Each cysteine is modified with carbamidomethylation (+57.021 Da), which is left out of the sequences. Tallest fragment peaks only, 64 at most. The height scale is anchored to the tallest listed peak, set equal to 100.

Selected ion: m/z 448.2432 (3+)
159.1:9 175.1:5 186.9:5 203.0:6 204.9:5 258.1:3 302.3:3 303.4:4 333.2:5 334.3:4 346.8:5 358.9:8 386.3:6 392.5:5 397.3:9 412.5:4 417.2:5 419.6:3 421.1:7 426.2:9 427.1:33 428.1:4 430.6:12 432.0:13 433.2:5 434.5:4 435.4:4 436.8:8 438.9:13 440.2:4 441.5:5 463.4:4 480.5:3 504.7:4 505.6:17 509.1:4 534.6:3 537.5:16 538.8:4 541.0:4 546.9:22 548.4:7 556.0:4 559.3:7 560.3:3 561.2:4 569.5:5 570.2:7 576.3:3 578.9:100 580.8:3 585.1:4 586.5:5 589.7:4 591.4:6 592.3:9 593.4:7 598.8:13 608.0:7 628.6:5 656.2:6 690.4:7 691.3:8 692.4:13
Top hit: SVM(+15.99)HGQKLGIEK
Conf.: 99%
Elemental formula: C57H99N17O18S
Calculated mass: 1341.7075 Da
Intensity explained: 28%
Backbone bonds with an ion: 4 of 11
Source protein: Alanine--tRNA ligase (alaS, A0A2T5IR94)
Protein's organism: Trichococcus patagoniensis
Observed mass: 1341.708 Da
Order not shown by the fragments: S1-V2, H4-K7, L8-E11
Labelled peaks: a2 = 159.1, y9^2+ = 505.6, y5 = 559.3, y5 isotope = 560.3, y10^2+ = 578.9, b11^2+ = 598.8

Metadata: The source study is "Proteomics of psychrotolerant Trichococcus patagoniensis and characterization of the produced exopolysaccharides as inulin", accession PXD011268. Sample source (organism): Trichococcus patagoniensis. Sample details: strain: DSM 18806T; material: cells; treatment: growth at 30 °C; extract: French press lysate, in-gel tryptic digest; fraction: gel slice a. Digestion enzyme: trypsin. Note that the data were acquired on LTQ Orbitrap with CID fragmentation. Low-resolution MS/MS; allow 0.5 m/z on fragment masses.